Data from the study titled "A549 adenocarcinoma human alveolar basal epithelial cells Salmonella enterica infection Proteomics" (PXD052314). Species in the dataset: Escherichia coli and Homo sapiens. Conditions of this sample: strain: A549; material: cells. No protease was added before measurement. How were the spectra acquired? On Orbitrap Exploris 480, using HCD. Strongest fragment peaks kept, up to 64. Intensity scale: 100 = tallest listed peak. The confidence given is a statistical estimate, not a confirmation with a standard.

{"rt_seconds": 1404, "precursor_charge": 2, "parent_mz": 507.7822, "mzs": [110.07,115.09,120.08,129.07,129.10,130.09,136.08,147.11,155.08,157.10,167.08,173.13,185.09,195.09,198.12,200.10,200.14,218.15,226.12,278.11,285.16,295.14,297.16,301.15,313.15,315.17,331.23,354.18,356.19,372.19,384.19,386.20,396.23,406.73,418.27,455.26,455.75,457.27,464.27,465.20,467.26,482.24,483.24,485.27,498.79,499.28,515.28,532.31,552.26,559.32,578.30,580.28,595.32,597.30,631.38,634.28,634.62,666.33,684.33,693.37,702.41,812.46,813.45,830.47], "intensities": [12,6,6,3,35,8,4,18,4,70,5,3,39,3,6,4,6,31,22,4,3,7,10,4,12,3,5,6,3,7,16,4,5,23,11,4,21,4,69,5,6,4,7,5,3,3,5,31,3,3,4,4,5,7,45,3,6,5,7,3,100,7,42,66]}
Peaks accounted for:
* 147.11 = y1 +K
* 218.15 = y2 +A
* 331.23 = y3 +I
* 418.27 = y4 +S
* 532.31 = y5 +N
* 631.38 = y6 +V
* 702.41 = y7 +A
* 830.47 = y8 +Q
* 464.27 = y9++ +P
* 185.09 = b2 +SP
* 313.15 = b3 +Q
* 384.19 = b4 +A
* 597.30 = b6 +VN
* 684.33 = b7 +S
* 129.10 = y1-H2O
* 130.09 = y1-NH3
* 200.14 = y2-H2O
* 515.28 = y5-NH3
* 812.46 = y8-H2O
* 813.45 = y8-NH3
* 406.73 = y8-H2O++
* 455.26 = y9-H2O++
* 455.75 = y9-NH3++
* 167.08 = b2-H2O
* 295.14 = b3-H2O
* 580.28 = b6-NH3
* 666.33 = b7-H2O
* 157.10 = a2
* 285.16 = a3
* 356.19 = a4
* 198.12 = int(PQ-CO)
* 200.10 = int(QA)
* 226.12 = int(PQ)
* 297.16 = int(PQA)
* 301.15 = int(VNS)
* 315.17 = int(NSI)
* 372.19 = int(AVNS)
* 386.20 = int(NSIA)
Interpretation: SPQAVNSIAK (0.99)
Modified residues: none; Elemental formula: C43H75N13O15; Calculated monoisotopic mass: 1013.5506 Da; Precursor mass error: -0.7 ppm; Share of listed intensity explained: 87%; Source protein: Sorcin (SRI, P30626); Location: 137-146; Neutral mass: 1013.550 Da